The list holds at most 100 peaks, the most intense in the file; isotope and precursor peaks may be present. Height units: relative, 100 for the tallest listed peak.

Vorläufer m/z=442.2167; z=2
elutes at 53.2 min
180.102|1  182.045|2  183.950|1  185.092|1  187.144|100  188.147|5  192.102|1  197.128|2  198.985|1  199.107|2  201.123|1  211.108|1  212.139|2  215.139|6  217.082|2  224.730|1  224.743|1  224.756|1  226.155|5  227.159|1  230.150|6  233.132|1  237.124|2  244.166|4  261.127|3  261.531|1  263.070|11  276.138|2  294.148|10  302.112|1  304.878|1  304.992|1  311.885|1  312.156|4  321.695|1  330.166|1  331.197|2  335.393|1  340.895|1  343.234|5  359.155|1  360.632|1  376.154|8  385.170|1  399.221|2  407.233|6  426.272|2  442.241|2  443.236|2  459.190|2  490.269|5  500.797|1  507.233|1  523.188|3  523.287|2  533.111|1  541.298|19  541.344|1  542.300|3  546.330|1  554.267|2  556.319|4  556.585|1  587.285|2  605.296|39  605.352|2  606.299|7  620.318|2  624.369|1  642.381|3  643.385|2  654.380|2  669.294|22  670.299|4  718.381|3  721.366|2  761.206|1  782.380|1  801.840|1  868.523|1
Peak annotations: 294.148 -> y2 +M[+15.9949]K | 407.233 -> y3 +L | 554.267 -> y4 +M[+15.9949] | 669.294 -> y5 +D | 782.380 -> y6 +I | 215.139 -> b2 +TI | 330.166 -> b3 +D | 230.150 -> y2-CH4SO | 276.138 -> y2-H2O | 343.234 -> y3-CH4SO | 490.269 -> y4-CH4SO | 605.296 -> y5-CH4SO | 718.381 -> y6-CH4SO | 197.128 -> b2-H2O | 312.156 -> b3-H2O | 459.190 -> b4-H2O | 187.144 -> a2 | 233.132 -> internal M[+15.9949]L-CO | 261.127 -> internal M[+15.9949]L | 263.070 -> internal DM[+15.9949] | 376.154 -> internal IDM[+15.9949] | 523.188 -> internal DM[+15.9949]LM[+15.9949] | 188.147 -> a2 13C | 606.299 -> y5-CH4SO 13C | 670.299 -> y5 13C
Match: TIDM[+15.9949]LM[+15.9949]K, 99%
PTMs: oxidation on M4 and oxidation on M6 | Monoisotopic mass: 882.4191 Da | Precursor error: -0.3 ppm | Source protein: Small ribosomal subunit protein uS10 (rpsJ, Q8KAH1) | Organism: Chlorobaculum tepidum

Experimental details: Sample origin: Chlorobaculum tepidum TLS. Sample conditions: material: whole cell lysate; time: 20 hours post incubation. Cleaved with trypsin. Fragmentation | HCD.